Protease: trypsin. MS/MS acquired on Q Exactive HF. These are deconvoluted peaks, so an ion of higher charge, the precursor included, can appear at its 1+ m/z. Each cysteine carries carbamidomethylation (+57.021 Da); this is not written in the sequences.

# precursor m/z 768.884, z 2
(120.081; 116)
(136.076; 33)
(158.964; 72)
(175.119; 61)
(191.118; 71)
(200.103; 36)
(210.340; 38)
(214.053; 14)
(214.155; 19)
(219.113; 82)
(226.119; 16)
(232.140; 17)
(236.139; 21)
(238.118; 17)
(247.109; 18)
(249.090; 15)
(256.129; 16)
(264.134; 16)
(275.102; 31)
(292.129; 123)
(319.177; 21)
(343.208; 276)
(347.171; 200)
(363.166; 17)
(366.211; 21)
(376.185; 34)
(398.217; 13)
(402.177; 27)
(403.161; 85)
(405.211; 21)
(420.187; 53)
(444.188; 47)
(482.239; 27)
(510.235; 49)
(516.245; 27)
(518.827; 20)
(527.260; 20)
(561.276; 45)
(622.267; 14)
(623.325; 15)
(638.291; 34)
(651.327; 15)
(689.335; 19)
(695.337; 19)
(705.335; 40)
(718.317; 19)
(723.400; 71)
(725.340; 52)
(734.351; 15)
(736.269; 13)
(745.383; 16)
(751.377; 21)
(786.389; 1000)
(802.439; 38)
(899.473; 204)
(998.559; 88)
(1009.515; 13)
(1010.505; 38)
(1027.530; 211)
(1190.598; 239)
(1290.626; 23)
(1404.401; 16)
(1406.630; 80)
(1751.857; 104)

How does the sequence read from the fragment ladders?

Precursor at m/z 768.884 and 2+, hence neutral mass 1535.753 Da.

Starting from water plus a proton (19.018), the y series reads from the C-terminus:
y1 175.119: +156.101 = R
y3 343.208: +168.089 = possibly A + P
y? 561.276: +218.068 = possibly A + M(+15.99), or M + S
y? 689.335: +128.059 = Q
y? 786.389: +97.054 = P
y? 899.473: +113.084 = L/I
y? 1027.530: +128.057 = Q
y? 1190.598: +163.068 = Y
End of the y ladder to MH+: 346.16 = a gap of unknown composition

The b series is read from the N-terminus and starts from a proton (1.007):
b2 219.113: +218.106 = possibly A + F
b3 347.171: +128.058 = Q
b4 510.235: +163.064 = Y
b5 638.291: +128.056 = Q
b6 751.377: +113.086 = L/I

That gives <218.106>QYQLPQ<218.068><168.089>R; these steps do not settle the rest. I and L are not distinguished.

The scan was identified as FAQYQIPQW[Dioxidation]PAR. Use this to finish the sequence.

218.106 = FA (calculated 218.106)
218.068 = W[Dioxidation] (calculated 218.069)
168.089 = PA (calculated 168.090)
The whole peptide comes to 1535.752 Da, against 1535.753 measured.

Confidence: 90%
Peak annotations:
m/z 175.119: y1 +R
m/z 343.208: y3 +PA
m/z 561.276: y4 +W[Dioxidation]
m/z 689.335: y5 +Q
m/z 786.389: y6 +P
m/z 899.473: y7 +I
m/z 1027.530: y8 +Q
m/z 1190.598: y9 +Y
m/z 219.113: b2 +FA
m/z 347.171: b3 +Q
m/z 510.235: b4 +Y
m/z 638.291: b5 +Q
m/z 751.377: b6 +I
m/z 1010.505: y8-NH3
m/z 734.351: b6-NH3
m/z 191.118: a2
m/z 319.177: a3
m/z 482.239: a4
m/z 200.103: AQ internal
m/z 226.119: PQ internal
m/z 264.134: QY-CO internal
m/z 292.129: QY internal
m/z 363.166: AQY internal
m/z 405.211: YQI internal
m/z 420.187: QYQ internal
m/z 444.188: PQW[Dioxidation] internal
m/z 120.081: Imm-F
m/z 136.076: Imm-Y